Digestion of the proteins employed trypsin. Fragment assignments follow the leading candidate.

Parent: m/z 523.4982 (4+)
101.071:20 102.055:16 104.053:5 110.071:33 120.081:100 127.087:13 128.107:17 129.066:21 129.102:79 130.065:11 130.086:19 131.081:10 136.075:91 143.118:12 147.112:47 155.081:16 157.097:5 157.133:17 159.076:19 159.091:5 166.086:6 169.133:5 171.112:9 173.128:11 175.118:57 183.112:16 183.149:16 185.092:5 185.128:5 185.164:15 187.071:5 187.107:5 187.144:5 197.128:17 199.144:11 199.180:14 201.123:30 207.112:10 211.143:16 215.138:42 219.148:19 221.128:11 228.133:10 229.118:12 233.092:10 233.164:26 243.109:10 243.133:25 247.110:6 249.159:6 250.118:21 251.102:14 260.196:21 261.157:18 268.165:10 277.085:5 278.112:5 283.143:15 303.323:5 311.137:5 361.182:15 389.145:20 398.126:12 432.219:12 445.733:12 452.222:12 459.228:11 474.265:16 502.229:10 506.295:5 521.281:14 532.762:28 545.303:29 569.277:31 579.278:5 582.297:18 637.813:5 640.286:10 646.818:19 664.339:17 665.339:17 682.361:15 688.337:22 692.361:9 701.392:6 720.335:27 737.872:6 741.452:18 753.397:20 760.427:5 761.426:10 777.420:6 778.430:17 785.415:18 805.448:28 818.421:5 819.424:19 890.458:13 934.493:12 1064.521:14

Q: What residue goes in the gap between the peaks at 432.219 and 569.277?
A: It works out to 137.058, which fits histidine (H) (residue mass 137.059).

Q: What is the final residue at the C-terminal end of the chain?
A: Arginine [R].

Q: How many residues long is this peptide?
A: Its length is 18 residues.

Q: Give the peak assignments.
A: y1 +R (175.118), y3 +QE (432.219), y4 +H (569.277), y5 +I (682.361), y6 +A (753.397), y7 +H (890.458), y7²⁺ (445.733), y9 +SS (1064.521), y9²⁺ (532.762), y10²⁺ +V (582.297), y11²⁺ +E (646.818), y12²⁺ +M[Oxidation] (720.335), y5-NH3 (665.339), y11-H2O²⁺ (637.813), y12-CH4SO²⁺ (688.337), imm. Q (101.071), imm. E (102.055), imm. M (104.053), imm. H (110.071), imm. F (120.081), imm. Y (136.075)

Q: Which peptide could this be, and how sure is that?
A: GGNYFIM[Oxidation]EVSSHAIHQER 99%

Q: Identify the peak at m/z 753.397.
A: What appears at m/z 753.397 is y6, namely the last 6 residues (AIHQER), charge 1+.

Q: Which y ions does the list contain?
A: y1, y3, y4, y5, y6, y7, y9, y10, y11 and y12.

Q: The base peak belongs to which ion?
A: The ion imm. F accounts for m/z 120.081: the immonium ion of phenylalanine.